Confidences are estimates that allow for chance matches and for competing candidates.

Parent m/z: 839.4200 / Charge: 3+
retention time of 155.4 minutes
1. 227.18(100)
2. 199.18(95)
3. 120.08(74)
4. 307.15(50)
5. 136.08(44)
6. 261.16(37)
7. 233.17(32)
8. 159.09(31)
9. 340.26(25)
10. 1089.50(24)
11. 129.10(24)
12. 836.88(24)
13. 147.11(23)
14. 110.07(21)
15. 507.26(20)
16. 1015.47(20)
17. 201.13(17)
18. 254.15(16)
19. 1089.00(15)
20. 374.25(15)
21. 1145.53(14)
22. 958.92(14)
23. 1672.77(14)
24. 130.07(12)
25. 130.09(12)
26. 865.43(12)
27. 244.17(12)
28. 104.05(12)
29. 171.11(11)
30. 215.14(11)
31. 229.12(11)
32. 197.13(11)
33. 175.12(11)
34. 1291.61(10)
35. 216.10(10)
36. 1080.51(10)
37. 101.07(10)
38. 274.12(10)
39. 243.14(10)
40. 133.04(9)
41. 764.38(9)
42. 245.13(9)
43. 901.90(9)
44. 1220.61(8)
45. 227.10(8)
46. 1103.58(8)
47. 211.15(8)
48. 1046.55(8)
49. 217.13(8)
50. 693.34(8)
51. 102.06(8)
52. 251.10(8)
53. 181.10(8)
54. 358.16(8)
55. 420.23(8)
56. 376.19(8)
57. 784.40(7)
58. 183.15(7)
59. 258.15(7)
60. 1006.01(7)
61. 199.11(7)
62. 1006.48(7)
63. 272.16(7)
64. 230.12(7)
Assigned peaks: {"imm(Q)": 101.07, "imm(E)": 102.06, "imm(F)": 120.08, "y_1-H2O": 129.10, "y_1-NH3": 130.09, "imm(C(cam))": 133.04, "y_1": 147.11, "imm(W)": 159.09, "int GL": 171.11, "int PT-H2O": 181.10, "int PT": 199.11, "a_2": 199.18, "int SI": 201.13, "int SQ": 216.10, "int EP": 227.10, "b_2": 227.18, "int LD": 229.12, "int LF-CO": 233.17, "y_4-H2O++": 245.13, "int SGL": 258.15, "int LF": 261.16, "int WS": 274.12, "y_2": 307.15, "b_3": 340.26, "int LDE": 358.16, "int LLF": 374.25, "int FLD": 376.19, "y_3": 420.23, "y_4": 507.26, "y_5": 693.34, "y_6": 764.38, "y_15++": 836.88, "y_7": 865.43, "y_17++": 958.92, "y_18++": 1015.47, "y_9": 1080.51, "y_19++": 1089.00, "y_19++ isotope": 1089.50, "y_15": 1672.77}
Leading candidate: LLLFLDEPTSGLDSQTAWSIC(+57.02)K, carrying a sodium ion in place of a proton (+21.982 Da) at an undetermined site
Confidence in the match: 0.90

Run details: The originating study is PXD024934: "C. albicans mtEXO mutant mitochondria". The origin of the sample is Candida albicans. Sample details: material: isolated mitochondria; extract: FASP trypsin digest. The proteins had been digested by trypsin. Acquisition: HCD on LTQ Orbitrap Elite.